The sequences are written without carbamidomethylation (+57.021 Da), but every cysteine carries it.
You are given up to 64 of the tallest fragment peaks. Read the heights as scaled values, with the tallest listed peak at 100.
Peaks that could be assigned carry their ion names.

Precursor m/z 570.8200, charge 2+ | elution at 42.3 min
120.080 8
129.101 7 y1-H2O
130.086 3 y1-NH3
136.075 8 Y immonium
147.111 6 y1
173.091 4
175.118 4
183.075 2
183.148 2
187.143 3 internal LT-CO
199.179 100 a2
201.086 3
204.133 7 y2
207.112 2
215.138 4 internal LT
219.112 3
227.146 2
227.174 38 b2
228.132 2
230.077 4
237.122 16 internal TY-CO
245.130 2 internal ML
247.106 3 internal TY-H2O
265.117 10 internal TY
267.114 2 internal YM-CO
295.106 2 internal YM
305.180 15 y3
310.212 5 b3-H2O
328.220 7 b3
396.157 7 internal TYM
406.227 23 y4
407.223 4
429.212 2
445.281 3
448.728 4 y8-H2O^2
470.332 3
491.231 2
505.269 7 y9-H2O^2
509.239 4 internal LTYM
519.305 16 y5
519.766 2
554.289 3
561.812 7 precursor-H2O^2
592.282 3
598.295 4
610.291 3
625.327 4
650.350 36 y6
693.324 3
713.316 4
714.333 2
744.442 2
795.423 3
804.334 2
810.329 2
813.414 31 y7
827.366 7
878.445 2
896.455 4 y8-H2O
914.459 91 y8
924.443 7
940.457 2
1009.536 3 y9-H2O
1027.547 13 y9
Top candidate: LLTYMLTTGK
Confidence: 0.99
Other contenders: none found
Modified residues: none; Elemental formula: C52H89N11O15S; Monoisotopic mass: 1139.6260 Da; Precursor error: -0.5 ppm; Backbone bonds with an ion: 9 of 9; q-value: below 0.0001; From protein: HTH OST-type domain-containing protein (lotr-1, A5Z2T6); Location: 840-849; Protein's organism: Caenorhabditis elegans

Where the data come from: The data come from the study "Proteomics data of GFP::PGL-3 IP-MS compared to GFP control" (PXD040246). Organism: Caenorhabditis elegans. Conditions of this sample: material: embryos; treatment: heat stress (26 °C); extract: GFP-Trap immunoprecipitation. For digestion, trypsin was used. MS2 spectra: HCD, acquired on Orbitrap Exploris 480.